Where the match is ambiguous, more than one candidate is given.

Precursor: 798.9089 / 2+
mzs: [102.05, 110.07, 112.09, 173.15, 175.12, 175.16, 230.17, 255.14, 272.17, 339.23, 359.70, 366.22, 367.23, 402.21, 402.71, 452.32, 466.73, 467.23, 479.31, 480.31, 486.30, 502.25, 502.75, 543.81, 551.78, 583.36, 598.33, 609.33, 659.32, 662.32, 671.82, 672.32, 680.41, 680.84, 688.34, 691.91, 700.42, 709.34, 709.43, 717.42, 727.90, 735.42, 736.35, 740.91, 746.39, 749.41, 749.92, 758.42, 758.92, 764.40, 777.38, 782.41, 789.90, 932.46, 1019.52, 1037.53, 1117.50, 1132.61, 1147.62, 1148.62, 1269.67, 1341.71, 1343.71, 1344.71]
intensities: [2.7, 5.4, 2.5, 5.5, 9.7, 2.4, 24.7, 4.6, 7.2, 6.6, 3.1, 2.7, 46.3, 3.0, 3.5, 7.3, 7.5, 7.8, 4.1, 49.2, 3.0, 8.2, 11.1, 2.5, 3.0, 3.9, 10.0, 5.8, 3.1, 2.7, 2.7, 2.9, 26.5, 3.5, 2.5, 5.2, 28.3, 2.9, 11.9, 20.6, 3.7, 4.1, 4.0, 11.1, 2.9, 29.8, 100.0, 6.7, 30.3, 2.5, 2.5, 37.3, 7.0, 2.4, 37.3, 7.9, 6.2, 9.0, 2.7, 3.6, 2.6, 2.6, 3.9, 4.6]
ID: [TMT6plex]-HLPAS[Phospho]PSPAGTPR
Confidence: almost certain
Molecular formula: C64[13C]4H111N19[15N]O22P; Calculated mass: 1595.8024 Da; Mass error: +0.5 ppm; Share of listed intensity explained: 57%; Backbone bonds with an ion: 6 of 12; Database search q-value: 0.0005; Measured neutral mass: 1595.803 Da; Residues the ladder does not order: P3-S5, P6-S7, P8-T11
Assignments: 175.12 y1, 272.17 y2, 598.33 y6, 782.41 y8, 1117.50 y11, 367.23 b1, 480.31 b2, 255.14 y2-17, 764.40 y8-18, 1019.52 y11-98, 1132.61 y12-98, 717.42 b5-98, 339.23 a1, 452.32 a2, 749.92 precursor-98^2, 789.90 precursor-18^2, 110.07 H immonium, 112.09 R-17 immonium, 230.17 whole tag

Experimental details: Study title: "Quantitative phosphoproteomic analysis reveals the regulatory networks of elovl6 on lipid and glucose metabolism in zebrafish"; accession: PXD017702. Organism: Danio rerio. Sample details: material: liver; extract: IMAC phosphopeptide enrichment; tmt mix: wild type and elovl6 knockout livers. Proteins were proteolysed with trypsin. The instrument was Q Exactive Plus, and the fragmentation method was HCD.